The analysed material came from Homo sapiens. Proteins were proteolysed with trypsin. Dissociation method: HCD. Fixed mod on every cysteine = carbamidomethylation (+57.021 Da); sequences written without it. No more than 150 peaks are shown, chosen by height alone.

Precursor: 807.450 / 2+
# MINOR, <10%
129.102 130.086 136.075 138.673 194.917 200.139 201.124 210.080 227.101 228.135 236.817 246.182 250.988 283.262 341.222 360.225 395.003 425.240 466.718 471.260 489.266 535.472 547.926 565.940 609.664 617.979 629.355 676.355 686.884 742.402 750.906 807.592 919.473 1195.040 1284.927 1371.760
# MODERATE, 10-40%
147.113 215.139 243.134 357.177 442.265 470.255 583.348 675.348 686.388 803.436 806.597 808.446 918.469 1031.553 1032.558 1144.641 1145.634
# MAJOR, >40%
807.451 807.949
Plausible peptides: {"LENLLLDKWENVK": "secure, 99%"}
Elemental formula: C74H120N18O22
Calculated monoisotopic mass: 1612.8825 Da
Cleavages seen: 12 of 12
Source protein: Testis-specific serine/threonine-protein kinase 4 (TSSK4, Q6SA08)
Protein's organism: Homo sapiens
Measured neutral mass: 1612.885 Da
Stretches of unproven order: none
Matched peaks: 129.102 = y1-18, 130.086 = y1-17, 147.113 = y1, 200.139 = int(NL-28), 215.139 = a2, 228.135 = int(NL), 243.134 = b2, 246.182 = y2, 357.177 = b3, 360.225 = y3, 442.265 = a4, 470.255 = b4, 471.260 = b4 M+1, 489.266 = y4, 583.348 = b5, 629.355 = y10^2+, 675.348 = y5, 676.355 = y5 M+1, 686.388 = y11^2+, 686.884 = y11^2+ M+1, 742.402 = y12-17^2+, 750.906 = y12^2+, 803.436 = y6, 807.451 = precursor^2+, 807.949 = precursor^2+ M+1, 808.446 = precursor^2+ M+2, 918.469 = y7, 919.473 = y7 M+1, 1031.553 = y8, 1032.558 = y8 M+1, 1144.641 = y9, 1145.634 = y9 M+1, 1371.760 = y11